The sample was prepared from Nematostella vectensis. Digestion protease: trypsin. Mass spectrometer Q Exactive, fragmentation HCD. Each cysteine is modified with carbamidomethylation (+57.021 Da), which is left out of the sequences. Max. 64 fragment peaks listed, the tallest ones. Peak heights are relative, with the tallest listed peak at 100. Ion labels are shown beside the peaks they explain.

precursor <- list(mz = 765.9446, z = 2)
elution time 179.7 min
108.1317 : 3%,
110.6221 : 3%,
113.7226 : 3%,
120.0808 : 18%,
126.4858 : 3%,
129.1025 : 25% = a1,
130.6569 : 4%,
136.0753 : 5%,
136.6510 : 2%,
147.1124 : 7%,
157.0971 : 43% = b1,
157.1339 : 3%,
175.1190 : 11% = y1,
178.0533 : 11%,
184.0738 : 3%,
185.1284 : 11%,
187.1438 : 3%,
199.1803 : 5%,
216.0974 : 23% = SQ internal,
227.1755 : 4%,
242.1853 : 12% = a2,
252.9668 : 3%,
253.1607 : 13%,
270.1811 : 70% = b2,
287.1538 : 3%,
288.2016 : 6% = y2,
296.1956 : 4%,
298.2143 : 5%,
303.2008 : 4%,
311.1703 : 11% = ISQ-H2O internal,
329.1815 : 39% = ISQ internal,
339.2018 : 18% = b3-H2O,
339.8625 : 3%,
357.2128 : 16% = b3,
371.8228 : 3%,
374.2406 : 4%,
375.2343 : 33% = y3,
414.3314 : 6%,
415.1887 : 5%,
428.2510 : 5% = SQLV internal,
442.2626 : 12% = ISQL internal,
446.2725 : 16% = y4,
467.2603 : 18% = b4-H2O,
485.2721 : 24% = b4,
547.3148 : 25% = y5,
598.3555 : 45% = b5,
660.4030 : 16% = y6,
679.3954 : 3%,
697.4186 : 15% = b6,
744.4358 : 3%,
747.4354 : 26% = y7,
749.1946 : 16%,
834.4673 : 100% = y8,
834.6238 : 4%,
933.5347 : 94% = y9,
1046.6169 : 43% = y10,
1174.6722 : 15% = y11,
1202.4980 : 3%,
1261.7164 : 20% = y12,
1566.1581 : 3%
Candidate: [Carbamyl]-LISQLVSSITASLR (strong)
Mods: carbamylation on the N-terminus; Chemical formula: C66H119N19O22; Explained intensity: 82%; Protein match: Tubulin alpha chain (NEMVEDRAFT_v1g186200, A7S698); Protein positions: 230-243; Organism: Nematostella vectensis